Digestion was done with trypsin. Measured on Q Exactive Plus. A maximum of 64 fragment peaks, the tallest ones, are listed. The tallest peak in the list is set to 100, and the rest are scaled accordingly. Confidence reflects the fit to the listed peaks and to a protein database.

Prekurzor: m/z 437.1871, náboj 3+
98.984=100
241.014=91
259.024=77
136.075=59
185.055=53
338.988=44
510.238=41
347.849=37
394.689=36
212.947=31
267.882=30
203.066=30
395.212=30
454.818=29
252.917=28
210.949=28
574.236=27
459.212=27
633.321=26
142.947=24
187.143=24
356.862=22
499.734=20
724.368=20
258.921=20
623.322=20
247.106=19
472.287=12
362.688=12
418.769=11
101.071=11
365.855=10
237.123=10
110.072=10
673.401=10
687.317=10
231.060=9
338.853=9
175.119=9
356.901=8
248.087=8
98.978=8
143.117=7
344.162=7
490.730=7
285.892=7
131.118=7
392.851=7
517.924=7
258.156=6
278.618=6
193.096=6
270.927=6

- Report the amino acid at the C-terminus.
  R, arginine.

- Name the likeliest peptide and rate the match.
  DDQYTLDHM(ox)R
ID confidence: very high, 99%

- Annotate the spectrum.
  immonium Q = 101.071, immonium H = 110.072, immonium Y = 136.075, y1 = 175.119, a2 = 203.066, b2 = 231.060, y2-CH4SO = 258.156, y4-H2O^2 = 278.618, y5^2 = 344.162, y6-CH4SO^2 = 362.688, y6^2 = 394.689, y3-CH4SO = 395.212, y3 = 459.212, y4-CH4SO = 510.238, y4 = 574.236, y5-CH4SO = 623.322, y5 = 687.317, y6-CH4SO = 724.368

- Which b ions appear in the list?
  b2.

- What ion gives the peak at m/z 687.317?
  The ion at m/z 687.317 is y5, corresponding to the last 5 residues (LDHMR), charge 1+.

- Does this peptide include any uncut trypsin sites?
  Count: 0.